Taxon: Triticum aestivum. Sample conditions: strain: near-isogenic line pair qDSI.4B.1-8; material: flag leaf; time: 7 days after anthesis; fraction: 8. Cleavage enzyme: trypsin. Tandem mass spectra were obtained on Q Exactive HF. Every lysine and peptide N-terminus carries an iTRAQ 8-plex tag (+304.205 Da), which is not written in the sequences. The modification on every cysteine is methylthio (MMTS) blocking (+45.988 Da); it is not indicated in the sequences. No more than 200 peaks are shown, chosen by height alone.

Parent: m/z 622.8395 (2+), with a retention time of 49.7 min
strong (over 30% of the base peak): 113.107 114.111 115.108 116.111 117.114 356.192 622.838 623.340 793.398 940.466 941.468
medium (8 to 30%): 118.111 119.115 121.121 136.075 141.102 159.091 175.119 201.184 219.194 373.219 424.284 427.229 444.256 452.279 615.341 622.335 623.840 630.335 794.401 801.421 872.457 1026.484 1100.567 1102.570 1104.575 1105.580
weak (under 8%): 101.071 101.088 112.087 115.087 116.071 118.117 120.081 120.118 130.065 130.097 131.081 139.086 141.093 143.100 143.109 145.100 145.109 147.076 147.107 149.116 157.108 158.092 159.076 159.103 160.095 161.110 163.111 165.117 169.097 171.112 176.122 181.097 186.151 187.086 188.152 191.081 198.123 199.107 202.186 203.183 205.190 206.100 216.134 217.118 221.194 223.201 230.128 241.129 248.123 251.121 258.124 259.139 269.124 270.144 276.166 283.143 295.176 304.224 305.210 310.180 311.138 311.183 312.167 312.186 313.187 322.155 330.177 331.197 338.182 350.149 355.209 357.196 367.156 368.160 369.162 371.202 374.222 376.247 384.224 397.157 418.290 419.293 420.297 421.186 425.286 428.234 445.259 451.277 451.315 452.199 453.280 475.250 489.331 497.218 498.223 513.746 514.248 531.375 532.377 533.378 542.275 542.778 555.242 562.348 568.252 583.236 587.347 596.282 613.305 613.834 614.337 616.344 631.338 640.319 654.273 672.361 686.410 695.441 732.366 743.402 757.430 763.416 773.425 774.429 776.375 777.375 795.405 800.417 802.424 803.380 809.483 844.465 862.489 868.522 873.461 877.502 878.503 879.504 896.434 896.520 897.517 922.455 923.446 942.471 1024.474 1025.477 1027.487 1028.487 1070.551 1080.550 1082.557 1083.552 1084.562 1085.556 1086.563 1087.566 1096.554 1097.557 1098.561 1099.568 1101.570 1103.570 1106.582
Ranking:
1. FYWAPTR (prob. 0.99)
PTMs: only the fixed ones | Chemical formula: C54[13C]7H85N14[15N]O13 | Calculated monoisotopic mass: 1243.6656 Da | Explained intensity: 61% | Bonds covered: 6 of 6 | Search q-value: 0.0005 | Precursor neutral mass: 1243.664 Da | Order not fixed by the main ion series: none
Peaks accounted for: 112.09 is R-NH3 immonium; 113.11 is reporter; 114.11 is reporter; 115.11 is reporter; 116.11 is reporter; 117.11 is reporter; 118.11 is reporter; 118.12 is reporter; 119.12 is reporter; 120.12 is reporter; 121.12 is reporter; 136.08 is Y immonium; 141.10 is int(AP-CO); 157.11 is y1-H2O; 158.09 is y1-NH3; 159.09 is W immonium; 160.10 is W immonium M+1; 169.10 is int(AP); 171.11 is int(PT-CO); 175.12 is y1; 176.12 is y1 M+1; 181.10 is int(PT-H2O); 199.11 is int(PT); 230.13 is int(WA-CO); 258.12 is int(WA); 259.14 is y2-NH3; 270.14 is int(APT); 276.17 is y2; 305.21 is tag ion; 322.16 is int(YW-CO); 350.15 is int(YW); 355.21 is y3-H2O; 356.19 is y3-NH3; 357.20 is y3-NH3 M+1; 373.22 is y3; 374.22 is y3 M+1; 421.19 is int(YWA); 424.28 is a1; 425.29 is a1 M+1; 427.23 is y4-NH3; 428.23 is y4-NH3 M+1; 444.26 is y4; 445.26 is y4 M+1; 452.28 is b1; 453.28 is b1 M+1; 587.35 is a2; 613.31 is y5-NH3; 613.83 is p-H2O++; 614.34 is p-H2O++ M+1; 615.34 is b2; 616.34 is b2 M+1; 622.84 is p++; 623.34 is p++ M+1; 623.84 is p++ M+2; 630.34 is y5; 631.34 is y5 M+1; 773.43 is a3; 774.43 is a3 M+1; 776.38 is y6-NH3; 777.38 is y6-NH3 M+1; 793.40 is y6; 794.40 is y6 M+1; 795.41 is y6 M+2; 801.42 is b3; 802.42 is b3 M+1; 844.47 is a4; 872.46 is b4; 873.46 is b4 M+1; 1070.55 is b6